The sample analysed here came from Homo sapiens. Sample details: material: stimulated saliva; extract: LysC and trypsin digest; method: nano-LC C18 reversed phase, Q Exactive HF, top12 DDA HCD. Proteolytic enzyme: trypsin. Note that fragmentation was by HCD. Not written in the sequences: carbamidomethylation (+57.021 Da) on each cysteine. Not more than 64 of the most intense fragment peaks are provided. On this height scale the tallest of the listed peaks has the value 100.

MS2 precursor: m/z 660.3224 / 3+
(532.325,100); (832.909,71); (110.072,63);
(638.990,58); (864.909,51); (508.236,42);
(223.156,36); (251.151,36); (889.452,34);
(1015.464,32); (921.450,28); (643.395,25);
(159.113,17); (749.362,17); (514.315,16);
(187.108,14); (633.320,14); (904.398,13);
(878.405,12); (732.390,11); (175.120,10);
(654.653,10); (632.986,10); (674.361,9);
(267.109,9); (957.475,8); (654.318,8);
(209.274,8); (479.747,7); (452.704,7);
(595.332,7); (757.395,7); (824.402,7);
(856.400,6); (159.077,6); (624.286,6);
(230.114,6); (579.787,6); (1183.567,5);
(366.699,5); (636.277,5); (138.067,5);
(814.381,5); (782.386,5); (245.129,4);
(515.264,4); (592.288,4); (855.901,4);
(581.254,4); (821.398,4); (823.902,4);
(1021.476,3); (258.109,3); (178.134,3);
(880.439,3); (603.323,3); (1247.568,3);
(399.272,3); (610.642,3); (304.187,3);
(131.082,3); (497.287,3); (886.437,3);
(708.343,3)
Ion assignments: 175.12 (y1) | 603.32 (y5) | 674.36 (y6) | 821.40 (y7) | 1021.48 (y9) | 1247.57 (y11) | 624.29 (y11²⁺) | 814.38 (y14²⁺) | 864.91 (y15²⁺) | 921.45 (y16²⁺) | 251.15 (b2) | 595.33 (b5) | 732.39 (b6) | 366.70 (b6²⁺) | 479.75 (b8²⁺) | 515.26 (b9²⁺) | 579.79 (b10²⁺) | 757.40 (y7-CH4SO) | 886.44 (y8-CH4SO) | 957.48 (y9-CH4SO) | 1183.57 (y11-CH4SO) | 592.29 (y11-CH4SO²⁺) | 782.39 (y14-CH4SO²⁺) | 832.91 (y15-CH4SO²⁺) | 855.90 (y15-H2O²⁺) | 856.40 (y15-NH3²⁺) | 889.45 (y16-CH4SO²⁺) | 223.16 (a2) | 638.99 (parent-CH4SO³⁺) | 654.32 (parent-H2O³⁺) | 654.65 (parent-NH3³⁺) | 110.07 (Imm-H)
Peptide call: HLTSRHPEAEM(+15.99)AQNSVR (99%)
Modifications: oxidation on M11; Backbone bonds with an ion: 11 of 16; Source protein: Junction plakoglobin (JUP, P14923)